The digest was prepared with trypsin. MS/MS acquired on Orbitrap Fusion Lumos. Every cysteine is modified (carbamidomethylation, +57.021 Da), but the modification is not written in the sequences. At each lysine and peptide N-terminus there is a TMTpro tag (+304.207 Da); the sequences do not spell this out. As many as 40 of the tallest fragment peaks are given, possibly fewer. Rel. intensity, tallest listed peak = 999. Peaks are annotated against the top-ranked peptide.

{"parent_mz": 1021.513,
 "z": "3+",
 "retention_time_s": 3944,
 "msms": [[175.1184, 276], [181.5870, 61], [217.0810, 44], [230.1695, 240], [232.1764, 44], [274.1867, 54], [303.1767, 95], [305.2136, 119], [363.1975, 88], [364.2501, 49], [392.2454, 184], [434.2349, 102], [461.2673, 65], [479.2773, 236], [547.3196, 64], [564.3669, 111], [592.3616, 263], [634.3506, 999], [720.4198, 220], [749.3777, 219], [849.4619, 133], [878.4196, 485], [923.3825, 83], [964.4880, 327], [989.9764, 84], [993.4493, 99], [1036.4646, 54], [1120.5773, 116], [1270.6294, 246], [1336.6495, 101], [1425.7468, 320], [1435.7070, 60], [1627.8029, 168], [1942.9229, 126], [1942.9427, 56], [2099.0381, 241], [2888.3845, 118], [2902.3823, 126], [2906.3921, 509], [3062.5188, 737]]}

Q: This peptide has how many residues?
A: It has 23 residues.

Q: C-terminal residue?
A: That is arginine (R).

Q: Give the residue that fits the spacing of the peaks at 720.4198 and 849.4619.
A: The residue matching the gap of 129.0421 is glutamate (E), residue mass 129.0426.

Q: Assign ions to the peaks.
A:
- y1 +R, 175.1184
- y3 +ST, 363.1975
- y4 +A, 434.2349
- y5 +L, 547.3196
- y6 +S, 634.3506
- y7 +D, 749.3777
- y8 +E, 878.4196
- y9 +D, 993.4493
- y10 +K, 1425.7468
- y12 +SD, 1627.8029
- y15 +SEV, 1942.9427
- y17 +GV, 2099.0381
- b1 +S, 392.2454
- b2 +S, 479.2773
- b3 +I, 592.3616
- b4 +Q, 720.4198
- b5 +E, 849.4619
- b6 +D, 964.4880
- b8 +GV, 1120.5773
- b10 +SE, 1336.6495
- b22, 2888.3845
- b2-H2O, 461.2673
- a1, 364.2501
- a3, 564.3669
- precursor, 3062.5188
- internal-SE, 217.0810
- whole tag, 305.2136

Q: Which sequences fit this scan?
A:
#1 SSIQEDGVSEVSDKDEDSLASTR (confidence 0.99)